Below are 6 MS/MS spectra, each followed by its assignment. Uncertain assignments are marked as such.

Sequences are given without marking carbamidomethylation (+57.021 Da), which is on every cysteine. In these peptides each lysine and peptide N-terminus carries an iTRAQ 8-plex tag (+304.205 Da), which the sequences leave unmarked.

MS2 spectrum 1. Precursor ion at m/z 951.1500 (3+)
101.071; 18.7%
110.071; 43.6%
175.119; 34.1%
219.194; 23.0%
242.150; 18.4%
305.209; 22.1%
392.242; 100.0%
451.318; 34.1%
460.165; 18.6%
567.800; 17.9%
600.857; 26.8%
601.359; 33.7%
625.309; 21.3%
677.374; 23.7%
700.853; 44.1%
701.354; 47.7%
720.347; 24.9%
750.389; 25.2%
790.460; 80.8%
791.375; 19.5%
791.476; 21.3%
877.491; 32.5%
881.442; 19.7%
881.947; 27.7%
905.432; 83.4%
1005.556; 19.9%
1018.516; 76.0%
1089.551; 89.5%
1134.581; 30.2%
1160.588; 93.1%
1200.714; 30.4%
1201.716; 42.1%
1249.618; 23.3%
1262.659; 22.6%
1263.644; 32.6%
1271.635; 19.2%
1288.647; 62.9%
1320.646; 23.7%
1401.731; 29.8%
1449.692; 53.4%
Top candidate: SPSTLSQEDAELQAAINASLEESR selected as M+1 [99%]
Interpreted peaks:
175.12	y1
720.35	y6
905.43	y8
1018.52	y9
1089.55	y10
1160.59	y11
1288.65	y12
1401.73	y13
392.24	b1
677.37	b4
790.46	b5
877.49	b6
1005.56	b7
1134.58	b8
1249.62	b9
1320.65	b10
1449.69	b11
1271.64	y12-NH3
242.15	int. LQ
460.17	int. SQED
101.07	imm. Q

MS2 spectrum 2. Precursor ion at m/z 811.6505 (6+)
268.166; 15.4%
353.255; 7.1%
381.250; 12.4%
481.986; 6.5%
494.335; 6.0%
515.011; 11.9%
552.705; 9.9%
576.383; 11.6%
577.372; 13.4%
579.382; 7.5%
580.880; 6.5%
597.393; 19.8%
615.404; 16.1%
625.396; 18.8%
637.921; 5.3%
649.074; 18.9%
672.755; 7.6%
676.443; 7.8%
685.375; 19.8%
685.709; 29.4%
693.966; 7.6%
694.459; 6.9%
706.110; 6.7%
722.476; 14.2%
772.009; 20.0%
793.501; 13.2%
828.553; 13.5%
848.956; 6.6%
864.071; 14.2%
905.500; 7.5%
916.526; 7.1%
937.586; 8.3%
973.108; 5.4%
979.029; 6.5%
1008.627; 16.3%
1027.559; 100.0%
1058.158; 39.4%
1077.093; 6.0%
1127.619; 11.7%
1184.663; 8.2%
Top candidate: VLPNKLLGVLAM(ox)AAVPLGLITVPFIENVNKFQNPFR selected as M+3 [90%]
Interpreted peaks:
848.96	y11²⁺
905.50	y12²⁺
979.03	y13²⁺
1027.56	y14²⁺
685.38	y14³⁺
1077.09	y15²⁺
1127.62	y16²⁺
916.53	y21³⁺
580.88	b5²⁺
693.97	b7²⁺
722.48	b8²⁺
772.01	b9²⁺
828.55	b10²⁺
864.07	b11²⁺
937.59	b12²⁺
973.11	b13²⁺
1008.63	b14²⁺
1058.16	b15²⁺
268.17	int. AVP
381.25	int. AVPL
494.34	int. PLGLI
685.71	y14³⁺+i

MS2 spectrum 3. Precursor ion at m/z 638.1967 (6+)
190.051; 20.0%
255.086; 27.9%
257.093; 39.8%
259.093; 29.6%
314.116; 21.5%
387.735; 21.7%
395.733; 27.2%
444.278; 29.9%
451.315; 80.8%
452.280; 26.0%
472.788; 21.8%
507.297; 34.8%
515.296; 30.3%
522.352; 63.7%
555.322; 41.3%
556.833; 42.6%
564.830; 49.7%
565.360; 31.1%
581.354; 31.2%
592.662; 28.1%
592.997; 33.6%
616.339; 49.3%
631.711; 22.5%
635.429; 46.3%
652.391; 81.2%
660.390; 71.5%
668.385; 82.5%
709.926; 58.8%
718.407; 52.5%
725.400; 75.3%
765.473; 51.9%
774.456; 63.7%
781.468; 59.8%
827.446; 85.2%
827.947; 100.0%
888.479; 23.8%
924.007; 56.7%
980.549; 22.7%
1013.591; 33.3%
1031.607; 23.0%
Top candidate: FFGRPVTPIVENNAILAPFPETVM(ox)VQLAK selected as M+1 [90%]
Interpreted peaks:
451.32	y1
522.35	y2
635.43	y3
718.41	y10²⁺
452.28	b1
555.32	b7²⁺
660.39	b9²⁺
709.93	b10²⁺
888.48	b13²⁺
924.01	b14²⁺
980.55	b15²⁺

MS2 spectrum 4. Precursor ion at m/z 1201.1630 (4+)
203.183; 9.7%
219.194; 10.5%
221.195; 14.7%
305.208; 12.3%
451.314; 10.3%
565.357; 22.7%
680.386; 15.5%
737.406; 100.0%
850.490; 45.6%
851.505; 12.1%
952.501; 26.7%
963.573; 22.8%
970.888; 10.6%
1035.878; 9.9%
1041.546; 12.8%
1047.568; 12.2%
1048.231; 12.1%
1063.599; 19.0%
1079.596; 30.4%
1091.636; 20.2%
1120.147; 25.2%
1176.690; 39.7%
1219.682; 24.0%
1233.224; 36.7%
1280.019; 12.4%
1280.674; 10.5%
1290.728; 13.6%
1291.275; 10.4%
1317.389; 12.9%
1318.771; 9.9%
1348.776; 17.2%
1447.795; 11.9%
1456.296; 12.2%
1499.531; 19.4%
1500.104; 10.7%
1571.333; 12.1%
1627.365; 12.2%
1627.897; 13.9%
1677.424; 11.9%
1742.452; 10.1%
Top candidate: FSEGNLPPIYSAIKIILDDN(deam)TETIVEVQQLLGDNK selected as M+1 [85%]; or something unlisted [15%]
Interpreted peaks:
451.31	y1
565.36	y2
680.39	y3
737.41	y4
850.49	y5
963.57	y6
1091.64	y7
1219.68	y8
1318.77	y9
1447.80	y10
952.50	b6
1063.60	b14²⁺
1120.15	b15²⁺
1176.69	b16²⁺
1233.22	b17²⁺
1290.73	b18²⁺
1456.30	b21²⁺
1571.33	b23²⁺
1627.90	b24²⁺
1677.42	b25²⁺

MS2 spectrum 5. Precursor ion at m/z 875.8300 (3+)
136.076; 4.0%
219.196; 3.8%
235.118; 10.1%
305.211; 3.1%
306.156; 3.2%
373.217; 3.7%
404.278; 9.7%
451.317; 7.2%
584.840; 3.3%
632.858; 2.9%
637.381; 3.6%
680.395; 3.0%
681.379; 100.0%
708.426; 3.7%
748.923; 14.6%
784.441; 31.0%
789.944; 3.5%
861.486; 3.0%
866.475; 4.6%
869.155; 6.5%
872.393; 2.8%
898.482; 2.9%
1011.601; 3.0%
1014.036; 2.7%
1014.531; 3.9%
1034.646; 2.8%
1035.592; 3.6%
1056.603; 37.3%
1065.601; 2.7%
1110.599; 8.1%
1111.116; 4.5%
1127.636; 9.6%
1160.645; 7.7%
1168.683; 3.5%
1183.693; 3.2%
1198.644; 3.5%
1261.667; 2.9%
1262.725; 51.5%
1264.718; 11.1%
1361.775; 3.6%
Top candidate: VLFDALALDPHAPATLTTVPTR selected as M+2 [90%]
Interpreted peaks:
373.22	y3
1056.60	y10
1127.64	y11
1264.72	y12
632.86	y12²⁺
1361.78	y13
681.38	y13²⁺
1110.60	y21²⁺
404.28	b1
1262.73	b9
748.92	b11²⁺
784.44	b12²⁺
869.16	parent-H2O³⁺
235.12	int. PH
306.16	int. PHA
305.21	intact tag

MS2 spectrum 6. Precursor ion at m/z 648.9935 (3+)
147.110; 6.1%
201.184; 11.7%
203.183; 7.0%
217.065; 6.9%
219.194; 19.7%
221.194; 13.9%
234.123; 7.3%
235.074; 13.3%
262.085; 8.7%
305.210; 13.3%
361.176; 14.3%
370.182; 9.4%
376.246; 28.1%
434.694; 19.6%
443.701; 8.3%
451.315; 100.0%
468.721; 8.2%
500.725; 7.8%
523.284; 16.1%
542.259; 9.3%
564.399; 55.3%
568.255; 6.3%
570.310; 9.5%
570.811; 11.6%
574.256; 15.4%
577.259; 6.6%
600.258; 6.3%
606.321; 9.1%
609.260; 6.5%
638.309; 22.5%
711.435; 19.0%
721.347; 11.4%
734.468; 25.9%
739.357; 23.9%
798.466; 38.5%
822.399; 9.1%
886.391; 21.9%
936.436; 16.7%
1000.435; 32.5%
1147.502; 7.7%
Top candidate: AM(diox)DTMNFSM(ox)IK [60%]; or AMDTM(diox)NFSM(ox)IK [30%]
Interpreted peaks for the first candidate:
451.32	y1
564.40	y2
711.44	y3
798.47	y4
376.25	b1
886.39	b5
1000.44	b6
1147.50	b7
734.47	y4-CH4SO
217.07	int. SM(ox)-H2O
235.07	int. SM(ox)
305.21	intact tag

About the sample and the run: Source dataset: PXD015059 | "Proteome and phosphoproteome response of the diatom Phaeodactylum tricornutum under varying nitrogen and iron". The sample originates from Phaeodactylum tricornutum. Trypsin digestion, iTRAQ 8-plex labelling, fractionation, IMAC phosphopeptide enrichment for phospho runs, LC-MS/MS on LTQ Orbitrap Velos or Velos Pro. Cleaved with trypsin. The instrument used was LTQ Orbitrap Velos.